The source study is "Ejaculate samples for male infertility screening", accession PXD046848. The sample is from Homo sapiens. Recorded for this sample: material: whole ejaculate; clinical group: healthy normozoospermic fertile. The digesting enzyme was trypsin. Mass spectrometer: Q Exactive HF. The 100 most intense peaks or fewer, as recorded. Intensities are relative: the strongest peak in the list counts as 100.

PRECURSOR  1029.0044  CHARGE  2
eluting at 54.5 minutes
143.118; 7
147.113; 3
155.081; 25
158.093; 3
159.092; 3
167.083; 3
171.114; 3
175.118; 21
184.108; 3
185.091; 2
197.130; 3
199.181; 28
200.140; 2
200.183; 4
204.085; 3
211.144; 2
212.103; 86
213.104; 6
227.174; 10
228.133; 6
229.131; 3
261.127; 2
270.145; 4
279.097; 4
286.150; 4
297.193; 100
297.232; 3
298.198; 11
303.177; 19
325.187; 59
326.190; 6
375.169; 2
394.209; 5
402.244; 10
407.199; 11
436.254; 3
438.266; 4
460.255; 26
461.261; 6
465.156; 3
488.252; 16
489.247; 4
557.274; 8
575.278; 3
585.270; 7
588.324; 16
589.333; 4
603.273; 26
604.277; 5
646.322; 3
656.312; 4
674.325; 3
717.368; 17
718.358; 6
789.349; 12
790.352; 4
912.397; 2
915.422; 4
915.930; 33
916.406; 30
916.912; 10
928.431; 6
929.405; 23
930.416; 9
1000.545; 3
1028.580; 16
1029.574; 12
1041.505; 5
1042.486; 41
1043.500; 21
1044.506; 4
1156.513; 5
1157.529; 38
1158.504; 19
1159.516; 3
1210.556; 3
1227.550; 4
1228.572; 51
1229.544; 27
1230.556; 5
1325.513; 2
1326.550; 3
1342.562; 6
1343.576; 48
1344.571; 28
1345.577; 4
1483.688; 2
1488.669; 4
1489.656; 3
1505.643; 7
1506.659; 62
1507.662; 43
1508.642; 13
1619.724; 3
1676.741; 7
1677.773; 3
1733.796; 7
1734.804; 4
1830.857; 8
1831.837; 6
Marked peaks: 143.12 is internal GI-CO; 155.08 is internal PG; 158.09 is y(1)-NH3; 159.09 is imm(W); 171.11 is internal GI; 175.12 is y(1); 199.18 is a(2); 200.14 is internal VQ-CO; 200.18 is a(2) isotope; 211.14 is internal IP; 212.10 is internal PGG; 213.10 is internal PGG isotope; 227.17 is b(2); 228.13 is internal VQ; 279.10 is internal YD; 286.15 is y(2)-NH3; 303.18 is y(2); 325.19 is internal IPGG; 326.19 is internal IPGG isotope; 402.24 is y(3); 438.27 is b(5); 488.25 is internal PGGIY; 588.32 is y(4); 603.27 is internal PGGIYD; 604.28 is internal PGGIYD isotope; 717.37 is y(5); 912.40 is y(7)-NH3; 915.93 is y(16) 2+; 929.41 is y(7); 930.42 is y(7) isotope; 1042.49 is y(8); 1157.53 is y(9); 1210.56 is y(10)-H2O; 1228.57 is y(10); 1326.55 is y(11)-NH3; 1343.58 is y(11); 1344.57 is y(11) isotope; 1345.58 is y(11) 2nd isotope; 1488.67 is y(12)-H2O; 1506.66 is y(12); 1507.66 is y(12) isotope; 1619.72 is y(13); 1676.74 is y(14); 1733.80 is y(15); 1734.80 is y(15) isotope; 1830.86 is y(16)
Sequence: IIPGGIYDADLN(-17.03)DEWVQR (leaning)
Observed mass: 2055.994 Da